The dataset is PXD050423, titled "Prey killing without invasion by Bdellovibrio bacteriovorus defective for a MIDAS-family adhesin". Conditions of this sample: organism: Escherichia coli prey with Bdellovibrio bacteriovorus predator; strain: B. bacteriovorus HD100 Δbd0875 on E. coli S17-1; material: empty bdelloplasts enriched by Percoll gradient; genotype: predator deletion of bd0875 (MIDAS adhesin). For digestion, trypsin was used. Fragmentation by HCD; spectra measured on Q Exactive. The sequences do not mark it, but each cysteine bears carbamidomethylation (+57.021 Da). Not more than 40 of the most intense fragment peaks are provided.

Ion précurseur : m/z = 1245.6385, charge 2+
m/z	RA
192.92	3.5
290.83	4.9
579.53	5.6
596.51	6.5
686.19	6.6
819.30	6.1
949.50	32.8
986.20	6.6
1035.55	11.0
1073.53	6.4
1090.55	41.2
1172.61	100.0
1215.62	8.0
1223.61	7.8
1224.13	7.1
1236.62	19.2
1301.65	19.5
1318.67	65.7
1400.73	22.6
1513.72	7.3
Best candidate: RIETLFTNDLDHGPYISETLR
Confidence: low
Neutral mass: 2489.262 Da
Interpreted peaks: 1035.55 = y9 | 1073.53 = b9-NH3 | 1090.55 = b9 | 1172.61 = y10 | 1236.62 = precursor-H2O^2 | 1301.65 = b11-NH3 | 1318.67 = b11 | 1400.73 = y12